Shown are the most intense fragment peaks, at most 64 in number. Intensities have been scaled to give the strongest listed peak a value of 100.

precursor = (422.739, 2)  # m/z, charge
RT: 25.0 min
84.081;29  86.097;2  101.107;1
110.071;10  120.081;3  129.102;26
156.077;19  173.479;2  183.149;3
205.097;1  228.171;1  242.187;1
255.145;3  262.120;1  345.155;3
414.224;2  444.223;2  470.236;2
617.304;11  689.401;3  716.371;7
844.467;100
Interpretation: KVFGGTVH [99%]
Modified residues: none; Chemical formula: C39H61N11O10; Theoretical neutral mass: 843.4603 Da; Matched intensity: 83%; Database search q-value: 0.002; Source protein: GMP synthase [glutamine-hydrolyzing] (GMPS, P49915); Precursor neutral mass: 843.463 Da; Order not shown by the fragments: G4-T6
Annotated peaks: 844.467 prec | 84.081 imm K-NH3 | 156.077 y1 | 617.304 y6 | 110.071 imm H | 716.371 y7 | 120.081 imm F | 689.401 b7 | 255.145 y2 | 470.236 y5 | 414.224 prec-NH3++ | 228.171 b2 | 262.120 internal FGG | 101.107 a1

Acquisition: Sample organism: Homo sapiens. Experimental condition: run type: fraction series; strain: SK-N-MC expressing HLA-A*02:01; material: cells; health: Ewing sarcoma; treatment: untreated; extract: HLA class I peptides (bb7.2 immunoprecipitation); fraction: 1. The peptides were measured without protease digestion. Instrument | Orbitrap Fusion.